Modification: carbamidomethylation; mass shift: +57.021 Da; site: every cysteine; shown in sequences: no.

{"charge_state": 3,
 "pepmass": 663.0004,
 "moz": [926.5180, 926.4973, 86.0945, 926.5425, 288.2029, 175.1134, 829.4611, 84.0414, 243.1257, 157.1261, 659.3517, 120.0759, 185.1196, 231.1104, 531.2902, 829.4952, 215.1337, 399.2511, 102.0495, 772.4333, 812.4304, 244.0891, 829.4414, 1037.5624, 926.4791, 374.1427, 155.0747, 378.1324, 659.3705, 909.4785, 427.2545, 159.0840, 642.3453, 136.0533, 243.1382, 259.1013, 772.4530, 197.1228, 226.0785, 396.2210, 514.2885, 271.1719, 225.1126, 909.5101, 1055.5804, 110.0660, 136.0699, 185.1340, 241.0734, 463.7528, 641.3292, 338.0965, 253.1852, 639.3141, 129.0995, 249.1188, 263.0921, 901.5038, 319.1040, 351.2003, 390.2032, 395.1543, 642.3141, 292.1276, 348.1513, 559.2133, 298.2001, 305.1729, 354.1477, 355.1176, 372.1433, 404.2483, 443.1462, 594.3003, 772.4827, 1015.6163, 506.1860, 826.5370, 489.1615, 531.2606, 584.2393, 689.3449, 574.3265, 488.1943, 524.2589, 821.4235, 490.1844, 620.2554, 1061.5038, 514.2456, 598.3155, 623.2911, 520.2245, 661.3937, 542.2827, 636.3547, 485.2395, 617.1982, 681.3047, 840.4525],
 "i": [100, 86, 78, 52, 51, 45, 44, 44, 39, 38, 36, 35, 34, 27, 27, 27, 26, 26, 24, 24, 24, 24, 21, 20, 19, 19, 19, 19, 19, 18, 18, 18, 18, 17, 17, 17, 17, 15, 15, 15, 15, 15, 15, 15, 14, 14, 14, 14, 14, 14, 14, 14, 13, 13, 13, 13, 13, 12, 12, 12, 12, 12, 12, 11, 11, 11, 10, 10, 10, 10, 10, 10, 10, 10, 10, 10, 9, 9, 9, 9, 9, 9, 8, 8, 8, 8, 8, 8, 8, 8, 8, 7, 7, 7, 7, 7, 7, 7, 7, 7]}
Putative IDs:
1. ALLEFDDQEPGLQNEIR [very strong, 99%]
PTMs: none | Chemical formula: C86H135N23O31 | Monoisotopic mass: 1985.9694 Da | Precursor error: +5.0 ppm | Explained intensity: 29% | Bond coverage: 10 of 16 | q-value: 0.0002 | Neutral mass: 1985.979 Da
Annotated peaks:
m/z 288.2029: y2
m/z 531.2902: y4
m/z 659.3517: y5
m/z 772.4333: y6
m/z 829.4611: y7
m/z 926.4973: y8
m/z 463.7528: y8^2
m/z 639.3141: y16^3
m/z 427.2545: b4
m/z 574.3265: b5
m/z 689.3449: b6
m/z 271.1719: y2-NH3
m/z 641.3292: y5-H2O
m/z 642.3141: y5-NH3
m/z 812.4304: y7-NH3
m/z 909.4785: y8-NH3
m/z 378.1324: int. FDD
m/z 390.2032: int. LEF
m/z 485.2395: int. LQNE
m/z 506.1860: int. FDDQ
m/z 86.0945: L/I immonium

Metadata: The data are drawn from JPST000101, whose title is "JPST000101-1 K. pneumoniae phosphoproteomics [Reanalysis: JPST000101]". The material is from Klebsiella pneumoniae. Cleaved with trypsin. Spectrometer: TripleTOF 5600.